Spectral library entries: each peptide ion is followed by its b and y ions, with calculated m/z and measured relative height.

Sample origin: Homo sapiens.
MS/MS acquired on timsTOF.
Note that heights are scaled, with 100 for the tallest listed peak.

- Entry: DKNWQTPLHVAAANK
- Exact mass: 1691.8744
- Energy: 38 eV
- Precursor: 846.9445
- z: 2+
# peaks
261.16 = 68.99 (y2)
474.27 = 83.98 (y5)
672.31 = 81.01 (b5)
710.39 = 41.99 (y7)
773.36 = 64.01 (b6)
920.53 = 36.01 (y9)
1149.64 = 100.00 (y11)
1219.62 = 68.02 (b10)
1335.72 = 31.01 (y12)
END

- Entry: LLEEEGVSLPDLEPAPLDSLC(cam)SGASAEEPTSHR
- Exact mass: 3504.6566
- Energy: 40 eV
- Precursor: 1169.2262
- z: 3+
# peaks
356.22 = 54.25 (b3)
571.27 = 68.60 (y11^2)
597.31 = 24.18 (y5)
614.30 = 22.88 (b5)
671.32 = 32.69 (b6)
770.39 = 28.10 (b7)
794.85 = 78.42 (y15^2)
855.40 = 40.53 (y7)
857.43 = 77.78 (b8)
957.44 = 43.80 (y18^2)
970.51 = 31.37 (b9)
1013.46 = 50.98 (y9)
1041.48 = 75.15 (y20^2)
1106.00 = 42.48 (y21^2)
1141.52 = 54.25 (y11)
1162.54 = 100.00 (y22^2)
1182.59 = 58.84 (b11)
1268.58 = 61.43 (y24^2)
1295.67 = 21.57 (b12)
1368.64 = 28.10 (y26^2)
1418.18 = 17.65 (y27^2)
1424.72 = 21.57 (b13)
1446.69 = 33.98 (y28^2)
END

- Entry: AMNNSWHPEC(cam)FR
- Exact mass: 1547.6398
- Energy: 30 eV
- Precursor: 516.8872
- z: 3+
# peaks
203.08 = 9.95 (b2)
317.13 = 9.38 (b3)
322.19 = 8.33 (y2)
354.66 = 11.58 (y5^2)
421.17 = 7.18 (b7^2)
423.19 = 15.21 (y6^2)
482.22 = 15.03 (y3)
516.23 = 9.09 (y7^2)
559.75 = 15.03 (y8^2)
611.26 = 22.88 (y4)
614.24 = 6.22 (b10^2)
616.77 = 4.21 (y9^2)
673.79 = 29.66 (y10^2)
704.28 = 5.84 (b6)
708.31 = 100.00 (y5)
739.31 = 18.75 (y11^2)
845.37 = 30.15 (y6)
1031.45 = 17.60 (y7)
1118.48 = 8.04 (y8)
1232.53 = 2.87 (y9)
END

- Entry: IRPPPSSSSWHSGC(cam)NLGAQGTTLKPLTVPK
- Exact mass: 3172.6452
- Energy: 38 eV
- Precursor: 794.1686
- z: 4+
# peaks
244.17 = 59.72 (y2)
444.28 = 26.39 (y4)
448.30 = 56.93 (y8^2)
498.83 = 80.57 (y9^2)
549.35 = 61.13 (y10^2)
577.86 = 66.65 (y11^2)
616.81 = 54.15 (b11^2)
641.89 = 43.07 (y12^2)
654.42 = 35.42 (y6)
660.33 = 39.58 (b12^2)
688.84 = 33.33 (b13^2)
705.92 = 47.92 (y14^2)
782.51 = 41.67 (y7)
822.45 = 40.97 (b8)
825.88 = 33.33 (b15^2)
895.60 = 60.40 (y8)
899.50 = 81.93 (y17^2)
909.48 = 39.58 (b9)
910.93 = 58.35 (b17^2)
928.01 = 59.03 (y18^2)
946.45 = 26.39 (b18^2)
971.52 = 77.78 (y19^2)
996.65 = 33.33 (y9)
1095.56 = 23.61 (b10)
1140.03 = 100.00 (b22^2)
1154.71 = 98.63 (y11)
1196.58 = 61.13 (b23^2)
1232.62 = 21.53 (b11)
END

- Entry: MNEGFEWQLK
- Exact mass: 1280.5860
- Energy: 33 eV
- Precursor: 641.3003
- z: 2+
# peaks
574.33 = 64.79 (y4)
579.22 = 99.22 (b5)
703.38 = 36.79 (y5)
708.27 = 43.19 (b6)
907.47 = 100.00 (y7)
1036.51 = 33.59 (y8)
1150.55 = 49.61 (y9)
END